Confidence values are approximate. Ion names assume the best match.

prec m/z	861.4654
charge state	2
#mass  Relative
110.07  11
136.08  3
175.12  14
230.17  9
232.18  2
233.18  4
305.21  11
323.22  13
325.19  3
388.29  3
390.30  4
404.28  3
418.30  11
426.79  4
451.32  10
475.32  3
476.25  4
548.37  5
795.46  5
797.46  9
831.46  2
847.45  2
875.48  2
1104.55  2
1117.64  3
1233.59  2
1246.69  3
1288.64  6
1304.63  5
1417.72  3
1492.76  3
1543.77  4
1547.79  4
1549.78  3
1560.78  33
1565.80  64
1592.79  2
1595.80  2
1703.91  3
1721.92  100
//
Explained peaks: {"y1": 175.12, "y7": 847.45, "y9": 1104.55, "y10": 1233.59, "y11": 1304.63, "b1": 418.30, "b5": 875.48, "a1": 390.30, "prec": 1721.92, "intact tag": 305.21}
Possible sequences:
#1 [+304.2071]-LAEQELIETSER	good, 90%
PTMs: a TMTpro tag on the N-terminus
Theoretical neutral mass: 1720.9168 Da
Mass error: -0.3 ppm
Intensity explained: 40%
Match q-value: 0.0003
From protein: Myosin-7 (LOC103065114, A0A9F5IWW7)
Position in protein: 1405-1416
Taxon: Python bivittatus
Observed mass: 1720.916 Da
Residues whose order the peaks leave open: Q4-E5, L6-E11

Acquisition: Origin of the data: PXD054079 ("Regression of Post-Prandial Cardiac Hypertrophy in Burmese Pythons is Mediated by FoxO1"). The sample was prepared from Python bivittatus. Sample conditions: material: heart ventricle tissue; mixed: pooled feeding timepoints (TMT multiplex). Proteins were digested with trypsin. Spectra were acquired on Q Exactive HF-X. Fragments with a clear isotope pattern were recalculated as singly charged ions.